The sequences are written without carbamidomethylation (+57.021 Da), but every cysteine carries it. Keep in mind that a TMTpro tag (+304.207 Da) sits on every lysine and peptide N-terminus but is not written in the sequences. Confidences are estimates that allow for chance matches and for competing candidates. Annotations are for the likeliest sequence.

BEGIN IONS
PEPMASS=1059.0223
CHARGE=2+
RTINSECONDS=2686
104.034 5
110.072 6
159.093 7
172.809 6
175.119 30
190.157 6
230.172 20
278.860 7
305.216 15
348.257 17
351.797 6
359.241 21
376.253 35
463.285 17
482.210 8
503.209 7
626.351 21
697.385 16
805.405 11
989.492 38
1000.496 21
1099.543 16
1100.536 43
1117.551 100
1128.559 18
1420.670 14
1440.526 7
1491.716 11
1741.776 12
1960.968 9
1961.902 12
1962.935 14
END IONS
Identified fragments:
175.119	y1 +R
359.241	y3 +LA
805.405	y6 +WME
989.492	y8 +PS
1117.551	y9 +Q
1420.670	y12 +STD
1491.716	y13 +A
1741.776	y15 +SY
376.253	b1 +A
463.285	b2 +S
626.351	b3 +Y
697.385	b4 +A
1000.496	b7 +STD
1128.559	b8 +Q
1099.543	y9-18
1100.536	y9-17
348.257	a1
159.093	imm(W)
305.216	whole tag
Suggested sequence: ASYASTDQPSWMELAR (prob. 99%)
Matched intensity: 81%
Cleavages seen: 9 of 15
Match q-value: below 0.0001
Measured neutral mass: 2116.030 Da
Order not shown by the fragments: S5-D7, P9-S10, W11-E13, L14-A15

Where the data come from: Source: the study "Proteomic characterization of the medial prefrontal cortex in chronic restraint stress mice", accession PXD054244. The sample was prepared from Mus musculus. Recorded for this sample: material: medial prefrontal cortex. The digesting enzyme was trypsin. Instrument | Orbitrap Fusion Lumos.